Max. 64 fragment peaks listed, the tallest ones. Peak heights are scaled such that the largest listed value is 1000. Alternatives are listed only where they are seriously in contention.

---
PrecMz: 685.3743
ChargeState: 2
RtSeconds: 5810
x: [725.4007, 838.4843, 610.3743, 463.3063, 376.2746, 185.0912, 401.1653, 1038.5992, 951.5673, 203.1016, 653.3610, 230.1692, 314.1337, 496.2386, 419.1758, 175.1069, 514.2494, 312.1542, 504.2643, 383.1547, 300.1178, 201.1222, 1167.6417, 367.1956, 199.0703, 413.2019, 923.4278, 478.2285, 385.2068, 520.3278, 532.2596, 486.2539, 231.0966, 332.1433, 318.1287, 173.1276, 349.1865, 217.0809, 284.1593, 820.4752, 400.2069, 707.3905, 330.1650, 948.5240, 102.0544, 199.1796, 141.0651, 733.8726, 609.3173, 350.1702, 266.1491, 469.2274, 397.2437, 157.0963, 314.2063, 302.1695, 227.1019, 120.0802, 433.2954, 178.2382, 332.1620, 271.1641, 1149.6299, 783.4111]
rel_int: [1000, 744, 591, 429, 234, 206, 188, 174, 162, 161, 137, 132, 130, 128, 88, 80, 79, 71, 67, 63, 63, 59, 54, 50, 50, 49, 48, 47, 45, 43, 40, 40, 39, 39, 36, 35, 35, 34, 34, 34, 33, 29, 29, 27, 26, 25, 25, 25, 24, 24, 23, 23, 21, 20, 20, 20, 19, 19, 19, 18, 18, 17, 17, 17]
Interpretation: TTESLIDFSK(+229.16)
Confidence: secure, 99%
Calculated mass: 1368.7340 Da; Precursor mass error: +0.1 ppm; Matched intensity: 82%; Bonds covered: 8 of 9; Protein: 3-hydroxyacyl-CoA dehydrogenase (HADH, A0ABI7YAW0); Protein's organism: Felis catus; Measured neutral mass: 1368.734 Da; Residues the ladder does not order: none
Peak assignments:
102.0544	imm(E)
120.0802	imm(F)
173.1276	SL-CO internal
175.1069	a2
185.0912	b2-H2O
199.0703	ES-H2O internal
201.1222	SL internal
203.1016	b2
217.0809	ES internal
230.1692	whole tag
231.0966	TE internal
300.1178	TES-H2O internal
312.1542	ESL-H2O internal
314.1337	b3-H2O
314.2063	SLI internal
318.1287	TES internal
330.1650	ESL internal
332.1433	b3
376.2746	y1
401.1653	b4-H2O
419.1758	b4
463.3063	y2
504.2643	a5
514.2494	b5-H2O
532.2596	b5
610.3743	y3
707.3905	y4-H2O
725.4007	y4
820.4752	y5-H2O
838.4843	y5
951.5673	y6
1038.5992	y7
1149.6299	y8-H2O
1167.6417	y8

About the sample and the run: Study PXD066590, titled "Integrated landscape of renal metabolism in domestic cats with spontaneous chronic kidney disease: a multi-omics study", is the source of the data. The sample under study is from Felis catus. The sample: material: kidney cortex. Proteolysis was carried out with trypsin. Source instrument: Orbitrap Fusion Lumos.